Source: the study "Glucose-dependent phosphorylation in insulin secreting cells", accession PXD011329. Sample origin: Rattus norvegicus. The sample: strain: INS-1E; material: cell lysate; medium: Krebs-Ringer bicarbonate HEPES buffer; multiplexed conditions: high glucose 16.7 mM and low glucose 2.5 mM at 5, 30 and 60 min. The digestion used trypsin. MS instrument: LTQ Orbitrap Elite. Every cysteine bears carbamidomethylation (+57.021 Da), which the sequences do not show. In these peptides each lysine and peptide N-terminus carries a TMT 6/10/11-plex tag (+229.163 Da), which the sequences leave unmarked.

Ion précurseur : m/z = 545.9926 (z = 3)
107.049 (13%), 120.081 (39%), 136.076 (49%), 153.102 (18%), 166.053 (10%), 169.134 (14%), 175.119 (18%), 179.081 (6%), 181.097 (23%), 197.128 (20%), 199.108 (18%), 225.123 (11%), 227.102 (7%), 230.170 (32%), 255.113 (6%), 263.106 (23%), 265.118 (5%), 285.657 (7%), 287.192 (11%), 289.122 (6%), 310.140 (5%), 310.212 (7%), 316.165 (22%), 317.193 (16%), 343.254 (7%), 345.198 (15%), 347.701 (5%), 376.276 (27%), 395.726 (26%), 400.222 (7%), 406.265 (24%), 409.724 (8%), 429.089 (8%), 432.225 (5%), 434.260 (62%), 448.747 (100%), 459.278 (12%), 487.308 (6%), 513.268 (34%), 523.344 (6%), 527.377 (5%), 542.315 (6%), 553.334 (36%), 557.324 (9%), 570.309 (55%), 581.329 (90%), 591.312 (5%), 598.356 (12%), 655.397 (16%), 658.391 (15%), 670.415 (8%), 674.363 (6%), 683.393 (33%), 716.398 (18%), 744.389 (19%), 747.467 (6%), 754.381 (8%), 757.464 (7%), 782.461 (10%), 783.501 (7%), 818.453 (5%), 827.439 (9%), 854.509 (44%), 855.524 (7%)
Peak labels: 175.12 [y1 +R]; 317.19 [y3 +AA]; 432.23 [y4 +D]; 658.39 [y6 +LI]; 757.46 [y7 +V]; 854.51 [y8 +P]; 345.20 [b1 +D]; 570.31 [b3 +PQ]; 683.39 [b4 +L]; 782.46 [b5 +V]; 542.32 [a3]; 655.40 [a4]; 230.17 [intact tag]
Call: DPQLVPVLIDAAR (99%)
Monoisotopic mass: 1634.9558 Da
Intensity explained: 23%
Bond coverage: 9 of 12
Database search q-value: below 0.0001
Species: Rattus norvegicus
Observed mass: 1634.956 Da
Residues the ladder does not order: P2-Q3